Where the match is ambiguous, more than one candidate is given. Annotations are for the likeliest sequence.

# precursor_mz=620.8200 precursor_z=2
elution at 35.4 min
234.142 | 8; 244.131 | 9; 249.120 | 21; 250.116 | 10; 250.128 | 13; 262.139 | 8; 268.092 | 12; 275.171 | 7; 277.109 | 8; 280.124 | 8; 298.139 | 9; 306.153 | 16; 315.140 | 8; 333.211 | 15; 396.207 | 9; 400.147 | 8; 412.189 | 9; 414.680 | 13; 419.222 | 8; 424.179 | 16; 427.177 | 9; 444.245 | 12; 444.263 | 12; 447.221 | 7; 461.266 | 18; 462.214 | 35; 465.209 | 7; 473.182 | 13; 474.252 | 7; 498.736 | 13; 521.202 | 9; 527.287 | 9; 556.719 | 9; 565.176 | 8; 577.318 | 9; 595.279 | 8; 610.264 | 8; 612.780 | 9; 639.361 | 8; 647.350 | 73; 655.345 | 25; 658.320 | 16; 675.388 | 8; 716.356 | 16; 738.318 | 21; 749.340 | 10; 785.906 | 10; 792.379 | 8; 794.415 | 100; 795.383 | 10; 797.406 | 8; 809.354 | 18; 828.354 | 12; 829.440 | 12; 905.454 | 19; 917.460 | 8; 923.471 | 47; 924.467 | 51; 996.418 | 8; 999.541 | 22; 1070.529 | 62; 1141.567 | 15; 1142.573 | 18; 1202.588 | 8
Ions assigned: y(2) at 234.142; y(3) at 333.211; y(4) at 461.266; y(5) at 647.350; y(6) at 794.415; y(7) at 923.471; y(8) at 1070.529; y(9) at 1141.567; b(4) at 447.221; y(4)-17 at 444.245; y(7)-18 at 905.454; int(FWQ) at 462.214; int(FEFW) at 610.264; y(7) isotope at 924.467; y(9) isotope at 1142.573
First choice: VAFEFWQVSK
Est. probability: 0.99
PTMs: none
Chemical formula: C61H85N13O15
Calculated monoisotopic mass: 1239.6288 Da
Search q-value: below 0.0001
Source protein: Low density lipoprotein receptor adapter protein 1 (Ldlrap1, Q8C142)
Species: Mus musculus
Stretches of unproven order: S9-K10

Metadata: Taxon: Mus musculus. Macrophages isolated from spleen and liver, plus peripheral blood mononuclear cells, from mice; metabolomic and proteomic LC-MS on a timsTOF Pro 2. Conditions of this sample: material: spleen macrophages; health: beta-thalassemia; genotype: Hbbth3/+ (heterozygous beta1/beta2 globin deletion). Proteolytic enzyme: trypsin. Mass spectrometer: timsTOF Pro 2.